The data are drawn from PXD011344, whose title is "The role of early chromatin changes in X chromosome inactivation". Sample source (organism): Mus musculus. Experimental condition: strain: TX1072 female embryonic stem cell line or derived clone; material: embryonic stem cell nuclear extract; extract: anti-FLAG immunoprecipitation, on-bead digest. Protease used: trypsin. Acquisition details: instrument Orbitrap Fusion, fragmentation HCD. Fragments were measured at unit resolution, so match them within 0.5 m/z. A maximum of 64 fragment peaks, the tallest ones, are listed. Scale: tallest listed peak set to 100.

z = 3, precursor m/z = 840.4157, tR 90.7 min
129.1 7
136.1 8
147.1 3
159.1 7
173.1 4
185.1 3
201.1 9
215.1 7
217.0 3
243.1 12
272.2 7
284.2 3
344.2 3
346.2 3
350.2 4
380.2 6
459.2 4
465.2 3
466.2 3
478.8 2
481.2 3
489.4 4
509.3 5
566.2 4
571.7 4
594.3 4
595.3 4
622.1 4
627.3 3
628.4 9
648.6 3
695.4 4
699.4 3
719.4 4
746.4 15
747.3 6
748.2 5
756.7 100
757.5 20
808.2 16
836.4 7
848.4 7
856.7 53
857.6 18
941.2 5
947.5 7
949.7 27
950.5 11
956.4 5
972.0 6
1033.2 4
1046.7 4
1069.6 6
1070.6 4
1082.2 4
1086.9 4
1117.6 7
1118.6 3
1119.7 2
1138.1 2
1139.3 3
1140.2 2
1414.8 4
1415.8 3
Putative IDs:
1) IETDYWPCPPSLAVVETEWRK (confident, 99%)
PTMs: none
Formula: C116H171N27O34S
Calculated monoisotopic mass: 2518.2202 Da
Error: +2.0 ppm
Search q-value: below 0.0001
Protein match: Dematin (Dmtn, Q9WV69)
Location: 187-207
Observed mass: 2518.225 Da
Assignments: y1-18 = 129.1; imm Y = 136.1; y1 = 147.1; imm W = 159.1; a2 = 215.1; b2 = 243.1; b3 = 344.2; b4 = 459.2; y3 = 489.4; a5 = 594.3; y5 = 719.4; y13^2+ = 756.7; y14^2+ = 808.2; b15^2+ = 836.4; y6 = 848.4; y15^2+ = 856.7; y7 = 947.5; y16^2+ = 949.7; y8 = 1046.7; y9 = 1117.6; y9 13C = 1118.6; y19^2+ = 1139.3; y12 = 1414.8; y12 13C = 1415.8